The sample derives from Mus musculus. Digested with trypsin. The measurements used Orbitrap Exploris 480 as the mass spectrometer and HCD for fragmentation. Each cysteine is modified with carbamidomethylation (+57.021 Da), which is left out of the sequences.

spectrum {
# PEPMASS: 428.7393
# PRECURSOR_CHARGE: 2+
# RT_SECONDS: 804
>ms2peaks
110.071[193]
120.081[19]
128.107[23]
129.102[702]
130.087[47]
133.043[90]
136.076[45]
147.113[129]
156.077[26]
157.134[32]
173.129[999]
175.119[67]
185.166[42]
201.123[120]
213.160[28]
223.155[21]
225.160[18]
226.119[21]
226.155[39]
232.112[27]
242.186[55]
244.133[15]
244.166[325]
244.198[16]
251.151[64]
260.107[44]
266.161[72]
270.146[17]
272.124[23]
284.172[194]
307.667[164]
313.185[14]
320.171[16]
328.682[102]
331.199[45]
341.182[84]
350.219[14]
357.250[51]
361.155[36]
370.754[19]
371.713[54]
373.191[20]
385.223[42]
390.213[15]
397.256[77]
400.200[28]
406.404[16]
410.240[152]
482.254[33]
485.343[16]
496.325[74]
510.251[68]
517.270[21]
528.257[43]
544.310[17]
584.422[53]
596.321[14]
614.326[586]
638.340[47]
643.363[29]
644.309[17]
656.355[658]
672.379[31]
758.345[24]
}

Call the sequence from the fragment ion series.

Precursor neutral mass is 855.464 Da (m/z 428.7393, charge state 2+).

y ions in order from the C-terminus, measured from water plus a proton (19.018):
y1 147.113: +128.095 = K
y2 284.172: +137.059 = H
y3 397.256: +113.084 = L/I
y4 496.325: +99.069 = V
y5 656.355: +160.030 = C(+57.02)
Between the last y ion and the whole peptide (MH+): 200.12 = a gap (could be L/I + S, or T + V, in either order)

The b series goes from the N-terminus, and its starting value is a proton (1.007):
b2 201.123: +200.116 = a gap (could be L/I + S, or T + V, in either order)
b3 361.155: +160.032 = C(+57.02)

Result: [200.116]CVLHK, incomplete where a mass is shown. Leu and Ile weigh the same, so both are written L.

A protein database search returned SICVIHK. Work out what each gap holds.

200.116: SI, 200.116 by calculation
Calculated mass 855.464 Da; observed 855.464 Da.

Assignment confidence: 0.99
Peak labels:
- 110.071: immonium H
- 129.102: y1-H2O+
- 130.087: y1-NH3+
- 133.043: immonium C(cam)
- 147.113: y1+
- 173.129: a2+
- 185.166: internal-VI-CO
- 201.123: b2+
- 213.160: internal-VI
- 223.155: internal-IH-CO
- 232.112: internal-CV-CO
- 251.151: internal-IH
- 260.107: internal-CV
- 266.161: y2-H2O+
- 284.172: y2+
- 320.171: y5-NH3++
- 328.682: y5++
- 350.219: internal-VIH
- 361.155: b3+
- 373.191: internal-ICV
- 385.223: y6++
- 397.256: y3+
- 496.325: y4+
- 510.251: internal-CVIH
- 656.355: y5+